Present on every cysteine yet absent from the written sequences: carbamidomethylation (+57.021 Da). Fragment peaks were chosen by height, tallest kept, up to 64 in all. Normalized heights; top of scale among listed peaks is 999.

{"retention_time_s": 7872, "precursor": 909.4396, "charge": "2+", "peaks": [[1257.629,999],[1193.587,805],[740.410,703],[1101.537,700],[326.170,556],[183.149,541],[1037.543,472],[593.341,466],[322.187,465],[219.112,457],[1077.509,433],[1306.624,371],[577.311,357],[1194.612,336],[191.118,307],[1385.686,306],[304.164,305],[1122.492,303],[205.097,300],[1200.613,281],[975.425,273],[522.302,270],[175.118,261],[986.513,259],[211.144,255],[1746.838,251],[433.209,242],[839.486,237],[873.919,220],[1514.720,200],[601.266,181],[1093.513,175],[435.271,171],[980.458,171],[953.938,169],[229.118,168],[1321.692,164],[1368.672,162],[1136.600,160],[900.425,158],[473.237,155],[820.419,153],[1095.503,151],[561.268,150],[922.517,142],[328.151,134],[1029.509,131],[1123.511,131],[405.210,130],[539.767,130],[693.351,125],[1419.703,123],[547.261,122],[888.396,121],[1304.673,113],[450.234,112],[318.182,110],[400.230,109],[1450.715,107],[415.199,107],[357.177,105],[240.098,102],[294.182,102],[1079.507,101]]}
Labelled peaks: 175.12: y1; 435.27: y3; 522.30: y4; 593.34: y5; 740.41: y6; 839.49: y7; 986.51: y8; 1101.54: y9; 1200.61: y10; 1257.63: y11; 1385.69: y12; 693.35: y12++; 1514.72: y13; 205.10: b2; 304.16: b3; 433.21: b4; 561.27: b5; 922.52: y8-CH4SO; 1037.54: y9-CH4SO; 1321.69: y12-CH4SO; 1368.67: y12-NH3; 415.20: b4-H2O; 601.27: b6-NH3; 405.21: a4; 318.18: int(VFA); 357.18: int(VEQ)
Ranked matches:
- FGVEQGVDM[+15.9949]VFASFIR [fairly confident, 90%]
Mods: oxidation on M9 | Error: -9.4 ppm | Bond coverage: 13 of 15 | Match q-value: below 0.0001 | Order not fixed by the main ion series: F1-G2, F14-I15

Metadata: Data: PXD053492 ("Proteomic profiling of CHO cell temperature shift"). Origin (species): Cricetulus griseus. Sample conditions: strain: CHO-K1 (monoclonal antibody producing); material: cells; medium: SFM-II; treatment: 37 °C (no shift). The protein sample was treated with trypsin for digestion. Acquisition details: instrument Orbitrap Eclipse, fragmentation HCD.